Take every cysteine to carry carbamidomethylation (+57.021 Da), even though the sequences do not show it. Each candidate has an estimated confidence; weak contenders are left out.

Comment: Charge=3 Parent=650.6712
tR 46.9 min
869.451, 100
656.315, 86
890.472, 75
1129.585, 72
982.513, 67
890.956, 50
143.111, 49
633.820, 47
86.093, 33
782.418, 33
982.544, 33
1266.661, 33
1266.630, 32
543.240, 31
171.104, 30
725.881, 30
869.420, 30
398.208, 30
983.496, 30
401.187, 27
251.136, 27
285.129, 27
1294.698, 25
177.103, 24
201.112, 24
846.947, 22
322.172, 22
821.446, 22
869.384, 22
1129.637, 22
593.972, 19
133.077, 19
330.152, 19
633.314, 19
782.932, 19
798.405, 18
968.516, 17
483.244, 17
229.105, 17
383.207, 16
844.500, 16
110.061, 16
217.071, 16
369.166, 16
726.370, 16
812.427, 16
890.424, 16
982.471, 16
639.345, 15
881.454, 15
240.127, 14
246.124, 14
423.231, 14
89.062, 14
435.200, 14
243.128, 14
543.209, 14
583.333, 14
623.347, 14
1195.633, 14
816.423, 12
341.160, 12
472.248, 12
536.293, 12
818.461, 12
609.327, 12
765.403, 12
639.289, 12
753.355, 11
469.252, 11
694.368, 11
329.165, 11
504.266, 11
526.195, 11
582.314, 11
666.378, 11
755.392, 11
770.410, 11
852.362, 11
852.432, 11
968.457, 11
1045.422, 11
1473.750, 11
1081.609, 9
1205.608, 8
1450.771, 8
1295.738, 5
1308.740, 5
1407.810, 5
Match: GLSELALHFLGGVLCHAR [99%]
Mods: only the fixed ones
Elemental formula: C87H140N26O23S
Monoisotopic mass: 1949.0305 Da
Precursor error: -19.9 ppm
Matched intensity: 45%
Bond coverage: 13 of 17
Precursor neutral mass: 1948.992 Da
Order not shown by the fragments: G1-L2, A6-L7, H16-R18
Annotation: {"86.093": "immonium L/I", "383.207": "y3", "398.208": "y7-NH3²⁺", "469.252": "internal-ALHF", "483.244": "y9-NH3²⁺", "543.240": "y4", "633.820": "y11²⁺", "639.289": "y5-NH3", "656.315": "y5", "666.378": "b7-H2O", "725.881": "y13²⁺", "755.392": "y6", "782.418": "y14²⁺", "812.427": "y7", "821.446": "b8", "846.947": "y15²⁺", "869.451": "y8", "881.454": "y16-H2O²⁺", "890.472": "y16²⁺", "968.516": "b9", "982.513": "y9", "1081.609": "b10", "1129.585": "y10", "1195.633": "b12", "1266.661": "y11", "1294.698": "b13", "1407.810": "b14", "1450.771": "y13"}

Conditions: The proteins had been digested by trypsin.